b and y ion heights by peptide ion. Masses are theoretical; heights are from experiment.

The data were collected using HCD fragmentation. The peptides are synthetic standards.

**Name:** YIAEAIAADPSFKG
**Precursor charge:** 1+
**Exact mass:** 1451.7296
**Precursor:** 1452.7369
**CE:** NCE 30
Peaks
mz[204.134]=10 "y2"; mz[277.155]=8 "b2"; mz[348.192]=10 "b3"; mz[351.203]=8 "y3"; mz[477.234]=6 "b4"; mz[535.287]=100 "y5"
mz[548.271]=21 "b5"; mz[650.314]=10 "y6"; mz[661.356]=11 "b6"; mz[721.352]=10 "y7"; mz[792.389]=15 "y8"; mz[905.473]=6 "y9"
mz[918.457]=6 "b9"

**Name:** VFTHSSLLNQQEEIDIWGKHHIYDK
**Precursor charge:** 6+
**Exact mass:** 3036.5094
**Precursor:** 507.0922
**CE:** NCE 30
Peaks
mz[147.113]=24 "y1"; mz[247.144]=12 "b2"; mz[262.140]=20 "y2"; mz[338.177]=12 "y5^2+"; mz[386.703]=13 "b7^2+"; mz[395.205]=4 "y9^3+"
mz[406.706]=12 "y6^2+"; mz[425.203]=33 "y3"; mz[432.900]=6 "y10^3+"; mz[443.245]=11 "b8^2+"; mz[470.754]=4 "y7^2+"; mz[471.242]=12 "y11^3+"
mz[485.251]=4 "b4"; mz[499.264]=49 "y8^2+"; mz[500.267]=15 "b9^2+"; mz[508.937]=11 "y12^3+"; mz[538.287]=18 "y4"; mz[564.296]=4 "b10^2+"
mz[592.304]=100 "y9^2+"; mz[648.846]=35 "y10^2+"; mz[659.315]=16 "b6"; mz[675.346]=15 "y5"; mz[706.359]=64 "y11^2+"; mz[762.902]=19 "y12^2+"
mz[772.399]=47 "b7"; mz[812.405]=24 "y6"; mz[827.423]=5 "y13^2+"; mz[885.483]=19 "b8"; mz[997.521]=17 "y8"; mz[1183.601]=5 "y9"

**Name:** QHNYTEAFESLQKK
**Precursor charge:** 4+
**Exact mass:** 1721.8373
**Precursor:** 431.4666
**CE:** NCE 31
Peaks
mz[147.113]=47 "y1"; mz[266.125]=41 "b2"; mz[275.208]=31 "y2"; mz[302.195]=6 "y5^2+"; mz[380.168]=47 "b3"; mz[403.266]=21 "y3"
mz[440.250]=46 "y7^2+"; mz[475.769]=47 "y8^2+"; mz[516.350]=8 "y4"; mz[540.290]=11 "y9^2+"; mz[543.231]=22 "b4"; mz[590.814]=7 "y10^2+"
mz[603.382]=100 "y5"; mz[732.425]=78 "y6"; mz[879.493]=30 "y7"

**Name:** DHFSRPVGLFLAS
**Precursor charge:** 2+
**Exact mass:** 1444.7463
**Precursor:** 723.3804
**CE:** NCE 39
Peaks
mz[106.050]=13 "y1"; mz[177.087]=16 "y2"; mz[253.093]=100 "b2"; mz[370.677]=2 "b6^2+"; mz[400.162]=21 "b3"; mz[420.212]=6 "b7^2+"
mz[448.722]=42 "b8^2+"; mz[505.264]=48 "b9^2+"; mz[578.799]=16 "b10^2+"; mz[635.341]=3 "b11^2+"; mz[643.295]=12 "b5"; mz[839.416]=2 "b7"
mz[896.437]=29 "b8"; mz[1009.521]=51 "b9"; mz[1046.599]=9 "y10"; mz[1156.590]=29 "b10"; mz[1193.668]=13 "y11"; mz[1269.674]=3 "b11"

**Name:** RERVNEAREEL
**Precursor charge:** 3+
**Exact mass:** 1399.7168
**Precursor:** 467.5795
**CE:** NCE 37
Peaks
mz[132.102]=69 "y1"; mz[221.630]=65 "b3^2+"; mz[271.164]=12 "b4^2+"; mz[286.151]=47 "b2"; mz[328.185]=13 "b5^2+"; mz[392.707]=68 "b6^2+"
mz[428.225]=54 "b7^2+"; mz[546.288]=30 "y4"; mz[558.294]=31 "y9^2+"; mz[617.325]=100 "y5"; mz[622.815]=61 "y10^2+"; mz[746.368]=50 "y6"
mz[860.411]=45 "y7"; mz[959.479]=21 "y8"

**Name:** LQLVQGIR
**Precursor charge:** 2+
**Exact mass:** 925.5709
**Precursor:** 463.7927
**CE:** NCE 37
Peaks
mz[175.119]=19 "y1"; mz[237.145]=1 "y4^2+"; mz[242.150]=47 "b2"; mz[286.679]=1 "y5^2+"; mz[288.203]=2 "y2"; mz[345.224]=15 "y3"
mz[355.234]=6 "b3"; mz[454.302]=1 "b4"; mz[473.283]=28 "y4"; mz[572.352]=46 "y5"; mz[685.436]=100 "y6"; mz[813.494]=11 "y7"

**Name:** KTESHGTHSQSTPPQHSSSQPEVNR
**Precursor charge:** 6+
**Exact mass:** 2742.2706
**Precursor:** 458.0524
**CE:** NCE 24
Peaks
mz[175.119]=9 "y1"; mz[289.162]=33 "y2"; mz[307.666]=92 "y5^2+"; mz[388.230]=100 "y3"; mz[427.865]=9 "b12^3+"; mz[458.728]=17 "y8^2+"
mz[517.273]=35 "y4"; mz[547.255]=11 "b10^2+"; mz[590.771]=13 "b11^2+"; mz[614.326]=56 "y5"; mz[638.961]=12 "b18^3+"; mz[641.295]=21 "b12^2+"
mz[667.972]=41 "b19^3+"; mz[668.316]=41 "y18^3+"; mz[738.347]=12 "b14^2+"